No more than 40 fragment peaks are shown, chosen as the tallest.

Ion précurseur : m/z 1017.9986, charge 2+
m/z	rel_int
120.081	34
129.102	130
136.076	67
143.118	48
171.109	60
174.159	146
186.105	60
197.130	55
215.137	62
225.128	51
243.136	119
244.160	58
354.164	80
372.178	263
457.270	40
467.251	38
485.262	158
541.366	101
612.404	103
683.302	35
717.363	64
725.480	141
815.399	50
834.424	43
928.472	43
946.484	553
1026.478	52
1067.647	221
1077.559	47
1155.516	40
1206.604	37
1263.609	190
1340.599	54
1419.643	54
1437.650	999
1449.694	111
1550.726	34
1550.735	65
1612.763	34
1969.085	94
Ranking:
1) ELEIIPGQETLEEYESR 99%
Formula: C88H139N21O34 | Precursor error: +1.6 ppm | Bonds covered: 8 of 16 | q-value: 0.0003 | Measured neutral mass: 2033.983 Da
Fragment assignments: imm. Y at 136.076 | a2 at 215.137 | b2 at 243.136 | b3-H2O at 354.164 | b3 at 372.178 | a4 at 457.270 | b4-H2O at 467.251 | b4 at 485.262 | y5 at 683.302 | y8 at 1026.478 | y9 at 1155.516 | y11 at 1340.599 | y12-H2O at 1419.643 | y12 at 1437.650 | y13 at 1550.735

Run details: Digestion: trypsin.